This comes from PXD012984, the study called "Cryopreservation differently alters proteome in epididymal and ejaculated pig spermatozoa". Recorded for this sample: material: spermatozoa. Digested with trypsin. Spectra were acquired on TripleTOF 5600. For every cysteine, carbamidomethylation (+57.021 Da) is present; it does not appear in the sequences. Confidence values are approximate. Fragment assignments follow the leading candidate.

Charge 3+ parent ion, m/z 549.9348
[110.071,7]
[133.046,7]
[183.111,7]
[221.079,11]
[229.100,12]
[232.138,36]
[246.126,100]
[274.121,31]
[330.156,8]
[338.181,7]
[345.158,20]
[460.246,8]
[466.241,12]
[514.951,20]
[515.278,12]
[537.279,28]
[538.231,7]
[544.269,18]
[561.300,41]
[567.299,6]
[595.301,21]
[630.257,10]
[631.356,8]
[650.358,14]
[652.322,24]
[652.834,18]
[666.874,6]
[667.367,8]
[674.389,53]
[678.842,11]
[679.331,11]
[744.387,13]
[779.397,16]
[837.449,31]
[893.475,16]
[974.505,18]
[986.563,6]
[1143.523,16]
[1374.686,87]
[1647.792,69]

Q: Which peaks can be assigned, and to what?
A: y2 232.138, y4 460.246, y5 561.300, y6 674.389, y7 837.449, y8 974.505, y11++ 595.301, y12++ 652.322, y13 1374.686, y14++ 744.387, b2 274.121, b3 345.158, y13-H2O++ 678.842, y13-NH3++ 679.331, a1 133.046, a2 246.126, precursor-NH3+++ 544.269, precursor 1647.792, Imm-H 110.071

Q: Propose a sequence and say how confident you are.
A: CLANGGTHYITLDGR, probability 0.99